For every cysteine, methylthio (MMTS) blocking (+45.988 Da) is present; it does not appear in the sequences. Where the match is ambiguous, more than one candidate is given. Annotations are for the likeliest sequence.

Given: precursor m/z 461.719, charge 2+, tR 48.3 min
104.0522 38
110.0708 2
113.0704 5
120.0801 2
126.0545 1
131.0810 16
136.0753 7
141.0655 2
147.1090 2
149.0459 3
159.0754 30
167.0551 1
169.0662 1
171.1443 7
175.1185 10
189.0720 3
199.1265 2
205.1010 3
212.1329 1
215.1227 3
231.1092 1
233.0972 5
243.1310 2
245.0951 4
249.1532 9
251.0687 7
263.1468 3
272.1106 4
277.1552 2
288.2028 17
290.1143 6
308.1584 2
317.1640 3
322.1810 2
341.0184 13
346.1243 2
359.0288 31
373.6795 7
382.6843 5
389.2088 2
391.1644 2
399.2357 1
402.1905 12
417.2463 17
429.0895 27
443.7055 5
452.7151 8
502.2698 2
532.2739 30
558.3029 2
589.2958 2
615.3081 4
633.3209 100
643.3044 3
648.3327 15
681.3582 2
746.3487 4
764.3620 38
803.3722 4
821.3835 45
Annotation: 175.1185 y1, 288.2028 y2, 417.2463 y3, 532.2739 y4, 633.3209 y5, 317.1640 y5^2, 764.3620 y6, 382.6843 y6^2, 821.3835 y7, 159.0754 b2, 290.1143 b3, 391.1644 b4, 399.2357 y3-H2O, 615.3081 y5-H2O, 308.1584 y5-H2O^2, 746.3487 y6-H2O, 373.6795 y6-H2O^2, 803.3722 y7-H2O, 402.1905 y7-H2O^2, 141.0655 b2-H2O, 131.0810 a2, 452.7151 parent-H2O^2, 205.1010 MT-CO internal, 233.0972 MT internal, 346.1243 TDE internal, 104.0522 imm M
Sequence: TGMTDELR (confidence 0.99)
Modifications: none; Chemical formula: C36H63N11O15S; Theoretical neutral mass: 921.4226 Da; Explained intensity: 70%; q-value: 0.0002; Peptide ends: one end was not made by the enzyme; Residues whose order the peaks leave open: none

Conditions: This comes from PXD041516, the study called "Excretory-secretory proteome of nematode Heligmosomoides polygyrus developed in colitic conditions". Species of origin: Heligmosomoides polygyrus bakeri. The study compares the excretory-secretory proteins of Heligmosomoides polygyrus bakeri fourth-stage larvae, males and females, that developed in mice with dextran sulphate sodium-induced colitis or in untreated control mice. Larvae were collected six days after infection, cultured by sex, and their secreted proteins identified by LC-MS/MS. The sample: material: excretory-secretory products; time: L4 stage (6 days post infection). Peptides were generated by digestion with trypsin. Instrument used: LTQ Orbitrap Elite.